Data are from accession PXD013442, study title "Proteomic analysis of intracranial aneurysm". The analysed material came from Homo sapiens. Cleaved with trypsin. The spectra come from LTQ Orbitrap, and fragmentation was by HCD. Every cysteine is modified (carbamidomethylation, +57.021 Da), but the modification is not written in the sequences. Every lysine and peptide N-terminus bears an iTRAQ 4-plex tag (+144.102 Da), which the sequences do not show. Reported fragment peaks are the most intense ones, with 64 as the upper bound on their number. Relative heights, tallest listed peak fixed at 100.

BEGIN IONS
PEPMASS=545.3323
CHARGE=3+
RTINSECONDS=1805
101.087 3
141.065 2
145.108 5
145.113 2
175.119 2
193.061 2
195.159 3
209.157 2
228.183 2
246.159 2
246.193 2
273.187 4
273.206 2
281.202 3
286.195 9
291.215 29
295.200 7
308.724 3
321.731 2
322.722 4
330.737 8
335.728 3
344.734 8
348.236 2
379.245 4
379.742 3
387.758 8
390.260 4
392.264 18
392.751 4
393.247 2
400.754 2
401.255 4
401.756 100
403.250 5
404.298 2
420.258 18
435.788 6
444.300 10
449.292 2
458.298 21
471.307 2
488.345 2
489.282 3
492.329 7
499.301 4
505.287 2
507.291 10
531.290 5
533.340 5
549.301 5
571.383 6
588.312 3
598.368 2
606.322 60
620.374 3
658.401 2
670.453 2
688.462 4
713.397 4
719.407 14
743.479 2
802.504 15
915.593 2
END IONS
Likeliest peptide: KATVNLLGEEK (99%)
Chemical formula: C64[13C]9H128N17[15N]3O21; Monoisotopic mass: 1632.9776 Da; Precursor mass error: -1.5 ppm; Explained intensity: 68%; Cleavages seen: 10 of 10; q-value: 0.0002; From protein: Receptor expression-enhancing protein 5 (REEP5, Q00765); Residues: 176-186; Protein's organism: Homo sapiens; Precursor neutral mass: 1632.975 Da; Order not fixed by the main ion series: none
Peak identities: 145.11 = tag ion; 209.16 = b1++; 273.21 = y1-H2O; 286.20 = b3-H2O++; 291.22 = y1; 295.20 = b3++; 335.73 = b4-H2O++; 344.73 = b4++; 392.75 = b5-H2O++; 393.25 = b5-NH3++; 401.76 = b5++; 420.26 = y2; 449.29 = b6-H2O++; 458.30 = b6++; 488.35 = b2; 531.29 = y3-H2O; 549.30 = y3; 571.38 = b3-H2O; 588.31 = y4-H2O; 606.32 = y4; 670.45 = b4-H2O; 688.46 = b4; 719.41 = y5; 802.50 = b5; 915.59 = b6